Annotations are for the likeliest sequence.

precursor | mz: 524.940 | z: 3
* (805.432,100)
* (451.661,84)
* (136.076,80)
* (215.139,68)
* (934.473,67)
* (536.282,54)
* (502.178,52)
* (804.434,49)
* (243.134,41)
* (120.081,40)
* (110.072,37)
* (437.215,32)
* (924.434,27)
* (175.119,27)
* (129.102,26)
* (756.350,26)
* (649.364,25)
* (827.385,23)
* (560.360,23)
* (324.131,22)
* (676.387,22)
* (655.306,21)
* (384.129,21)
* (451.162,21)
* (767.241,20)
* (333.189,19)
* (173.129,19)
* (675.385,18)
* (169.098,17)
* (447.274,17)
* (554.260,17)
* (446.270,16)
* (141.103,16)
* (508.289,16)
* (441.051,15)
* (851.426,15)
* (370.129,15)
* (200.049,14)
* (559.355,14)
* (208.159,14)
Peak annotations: {"Imm-H": 110.072, "Imm-Y": 136.076, "y1": 175.119, "b3": 324.131, "b4": 437.215, "a5": 508.289, "b5": 536.282, "y4": 554.260, "b6": 649.364, "y5": 655.306, "y6": 756.350, "y7": 827.385, "y8": 924.434}
Potential peptides:
1. HADIVLPATTSYER, probability 99%
Mods: none
Formula: C69H109N19O23
Calculated monoisotopic mass: 1571.7944 Da
Share of listed intensity explained: 33%
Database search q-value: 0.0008
Neutral mass: 1571.798 Da
Residues whose order the peaks leave open: H1-D3, S11-E13

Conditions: The digestion used trypsin. The peptide ions were fragmented by HCD; the mass spectrometer was Q Exactive.